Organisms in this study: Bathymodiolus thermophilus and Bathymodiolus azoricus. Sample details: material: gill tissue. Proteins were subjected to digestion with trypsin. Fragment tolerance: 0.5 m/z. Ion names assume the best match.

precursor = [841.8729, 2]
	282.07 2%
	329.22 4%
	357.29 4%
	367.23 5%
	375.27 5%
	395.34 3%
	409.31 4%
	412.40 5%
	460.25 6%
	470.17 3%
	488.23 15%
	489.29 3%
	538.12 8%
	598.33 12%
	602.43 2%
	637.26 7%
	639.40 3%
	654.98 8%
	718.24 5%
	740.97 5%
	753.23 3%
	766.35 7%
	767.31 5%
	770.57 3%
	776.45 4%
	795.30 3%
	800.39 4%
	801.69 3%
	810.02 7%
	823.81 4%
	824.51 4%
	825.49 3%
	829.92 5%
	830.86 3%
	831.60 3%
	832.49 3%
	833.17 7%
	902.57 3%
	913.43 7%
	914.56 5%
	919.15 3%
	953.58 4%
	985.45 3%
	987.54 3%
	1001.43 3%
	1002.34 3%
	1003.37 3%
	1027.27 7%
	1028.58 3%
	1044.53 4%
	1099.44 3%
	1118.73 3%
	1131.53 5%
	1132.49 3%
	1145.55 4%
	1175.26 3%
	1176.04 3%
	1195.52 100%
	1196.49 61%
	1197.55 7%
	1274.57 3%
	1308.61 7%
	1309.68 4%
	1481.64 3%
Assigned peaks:
y10: 1195.52
y10 isotope: 1196.49
b5: 488.23
y10++: 598.33
y4: 538.12
y6: 766.35
y7: 913.43
y11: 1308.61
y5: 637.26
a5: 460.25
b4: 375.27
y7 isotope: 914.56
y13++: 740.97
y6 isotope: 767.31
y14++: 776.45
y3: 409.31
y11 isotope: 1309.68
b11: 1145.55
b5 isotope: 489.29
b5-H2O: 470.17
b12: 1274.57
b8-NH3: 753.23
ID: MAGDLPANFEVEM[Oxidation]DK, probability 99%
Molecular formula: C71H111N17O26S2 | Monoisotopic mass: 1681.7328 Da | Share of listed intensity explained: 64% | Backbone bonds with an ion: 9 of 14 | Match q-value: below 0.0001 | Neutral mass: 1681.731 Da